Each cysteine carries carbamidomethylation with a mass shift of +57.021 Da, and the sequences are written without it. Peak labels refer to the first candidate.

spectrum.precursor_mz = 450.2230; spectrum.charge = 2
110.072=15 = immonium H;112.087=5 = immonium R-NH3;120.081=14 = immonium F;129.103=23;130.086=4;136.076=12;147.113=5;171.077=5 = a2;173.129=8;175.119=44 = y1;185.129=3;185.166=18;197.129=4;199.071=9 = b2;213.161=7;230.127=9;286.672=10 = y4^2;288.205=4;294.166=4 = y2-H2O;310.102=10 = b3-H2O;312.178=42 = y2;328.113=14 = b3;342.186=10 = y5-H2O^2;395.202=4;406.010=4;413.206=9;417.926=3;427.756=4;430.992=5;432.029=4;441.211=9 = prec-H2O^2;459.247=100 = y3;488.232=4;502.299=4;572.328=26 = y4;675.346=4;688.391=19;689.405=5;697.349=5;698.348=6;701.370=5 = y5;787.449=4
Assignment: (pyro)-QSEIFHR, confident, 99%
Calculated monoisotopic mass: 898.4297 Da | Share of listed intensity explained: 64% | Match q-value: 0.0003 | Protein: 1-phosphatidylinositol 4,5-bisphosphate phosphodiesterase eta-1 (PLCH1, Q4KWH8) | Residues: 77-83 | Measured neutral mass: 898.431 Da | Residues whose order the peaks leave open: Q1-S2

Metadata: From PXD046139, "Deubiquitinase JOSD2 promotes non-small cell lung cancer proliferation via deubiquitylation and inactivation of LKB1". The sample is from Homo sapiens. Sample conditions: material: cell lysate affinity pull-down. Digestion protease: trypsin. Instrument: Q Exactive Plus (fragmentation by HCD).